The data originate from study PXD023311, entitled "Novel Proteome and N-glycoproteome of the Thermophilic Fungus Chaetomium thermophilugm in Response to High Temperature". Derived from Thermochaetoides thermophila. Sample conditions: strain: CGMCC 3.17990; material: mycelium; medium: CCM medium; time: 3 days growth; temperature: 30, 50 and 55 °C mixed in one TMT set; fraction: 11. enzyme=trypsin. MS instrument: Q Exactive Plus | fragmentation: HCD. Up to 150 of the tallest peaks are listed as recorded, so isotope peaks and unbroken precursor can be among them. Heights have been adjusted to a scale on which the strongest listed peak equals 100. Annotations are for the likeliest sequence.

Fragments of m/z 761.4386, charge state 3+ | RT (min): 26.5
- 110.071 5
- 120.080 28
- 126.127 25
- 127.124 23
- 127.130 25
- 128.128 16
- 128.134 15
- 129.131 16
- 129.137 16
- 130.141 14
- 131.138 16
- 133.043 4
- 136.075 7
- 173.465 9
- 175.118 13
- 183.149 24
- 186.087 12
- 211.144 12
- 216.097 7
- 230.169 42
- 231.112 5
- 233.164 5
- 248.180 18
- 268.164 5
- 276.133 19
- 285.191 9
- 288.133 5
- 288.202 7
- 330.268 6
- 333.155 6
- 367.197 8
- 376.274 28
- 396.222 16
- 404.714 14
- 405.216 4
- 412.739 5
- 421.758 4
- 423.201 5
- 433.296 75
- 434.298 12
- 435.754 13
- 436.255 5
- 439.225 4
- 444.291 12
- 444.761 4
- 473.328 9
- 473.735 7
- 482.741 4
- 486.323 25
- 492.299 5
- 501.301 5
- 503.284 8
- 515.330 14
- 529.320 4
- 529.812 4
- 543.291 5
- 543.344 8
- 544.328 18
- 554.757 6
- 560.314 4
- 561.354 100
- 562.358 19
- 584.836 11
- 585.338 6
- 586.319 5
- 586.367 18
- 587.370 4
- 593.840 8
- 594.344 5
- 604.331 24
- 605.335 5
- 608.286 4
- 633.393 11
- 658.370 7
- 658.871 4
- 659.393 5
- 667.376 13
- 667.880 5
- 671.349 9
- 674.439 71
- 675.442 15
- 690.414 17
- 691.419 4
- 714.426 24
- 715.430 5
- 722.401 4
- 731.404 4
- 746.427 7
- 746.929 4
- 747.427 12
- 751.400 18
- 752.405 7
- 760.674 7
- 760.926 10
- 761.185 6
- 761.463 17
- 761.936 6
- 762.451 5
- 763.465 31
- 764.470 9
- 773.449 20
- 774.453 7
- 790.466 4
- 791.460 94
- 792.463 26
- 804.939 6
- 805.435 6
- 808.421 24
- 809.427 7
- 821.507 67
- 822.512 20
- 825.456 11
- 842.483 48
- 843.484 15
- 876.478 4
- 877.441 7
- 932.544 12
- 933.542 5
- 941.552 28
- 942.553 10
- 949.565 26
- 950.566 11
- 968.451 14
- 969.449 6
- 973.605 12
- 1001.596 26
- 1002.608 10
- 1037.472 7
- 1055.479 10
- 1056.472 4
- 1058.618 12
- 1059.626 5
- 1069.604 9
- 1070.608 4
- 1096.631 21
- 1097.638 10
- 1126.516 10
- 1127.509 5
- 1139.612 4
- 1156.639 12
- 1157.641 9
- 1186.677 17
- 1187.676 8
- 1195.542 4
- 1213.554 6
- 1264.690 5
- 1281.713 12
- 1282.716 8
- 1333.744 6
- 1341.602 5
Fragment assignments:
m/z 120.08: imm F
m/z 126.13: reporter ion
m/z 127.12: reporter ion
m/z 127.13: reporter ion
m/z 128.13: reporter ion
m/z 128.13: reporter ion
m/z 129.13: reporter ion
m/z 129.14: reporter ion
m/z 130.14: reporter ion
m/z 131.14: reporter ion
m/z 183.15: int. PI-CO
m/z 186.09: int. GQ
m/z 211.14: int. PI
m/z 230.17: whole tag
m/z 268.16: int. PIG
m/z 276.13: int. QF
m/z 330.27: a1
m/z 333.16: int. QFG
m/z 376.27: y1
m/z 396.22: int. PIGQ
m/z 423.20: int. FQF
m/z 433.30: y2
m/z 434.30: y2 13C
m/z 435.75: b6-H2O++
m/z 436.26: b6-H2O++ 13C
m/z 444.76: b6++
m/z 486.32: b2
m/z 492.30: b7-H2O++
m/z 501.30: b7++
m/z 529.81: b8++
m/z 543.29: int. PIGQF
m/z 543.34: y3-H2O
m/z 544.33: y3-NH3
m/z 561.35: y3
m/z 562.36: y3 13C
m/z 584.84: b9-H2O++
m/z 585.34: b9-H2O++ 13C
m/z 593.84: b9++
m/z 594.34: b9++ 13C
m/z 604.33: y8-NH3++
m/z 633.39: b3
m/z 658.37: b10-H2O++
m/z 658.87: b10-H2O++ 13C
m/z 667.38: b10++
m/z 667.88: b10++ 13C
m/z 671.35: int. PIGQFQ
m/z 674.44: y4
m/z 675.44: y4 13C
m/z 690.41: b4
m/z 691.42: b4 13C
m/z 722.40: b11-H2O++
m/z 731.40: b11++
m/z 746.43: y11++
m/z 746.93: y11++ 13C
m/z 763.47: a5
m/z 764.47: a5 13C
m/z 773.45: b5-H2O
m/z 774.45: b5-H2O 13C
m/z 791.46: b5
m/z 792.46: b5 13C
m/z 804.94: b12++
m/z 805.44: b12++ 13C
m/z 821.51: y5
m/z 822.51: y5 13C
m/z 825.46: y13++
m/z 932.54: y6-NH3
m/z 933.54: y6-NH3 13C
m/z 949.57: y6
m/z 950.57: y6 13C
m/z 973.61: a7
m/z 1001.60: b7
m/z 1002.61: b7 13C
m/z 1058.62: b8
m/z 1059.63: b8 13C
m/z 1096.63: y7
m/z 1097.64: y7 13C
m/z 1186.68: b9
m/z 1187.68: b9 13C
m/z 1264.69: y9-NH3
m/z 1281.71: y9
m/z 1282.72: y9 13C
m/z 1333.74: b10
Top hit: K[TMT6plex]QFGTPIGQFQFIQGK[TMT6plex] (high, 99%)
Calculated monoisotopic mass: 2281.2989 Da | Share of listed intensity explained: 69% | Backbone bonds with an ion: 14 of 15 | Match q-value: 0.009 | From protein: Isovaleryl-CoA dehydrogenase-like protein (CTHT_0013310, G0S1E5) | Location: 321-336 | Organism: Chaetomium thermophilum | Precursor neutral mass: 2281.294 Da | Order not fixed by the main ion series: K1-Q2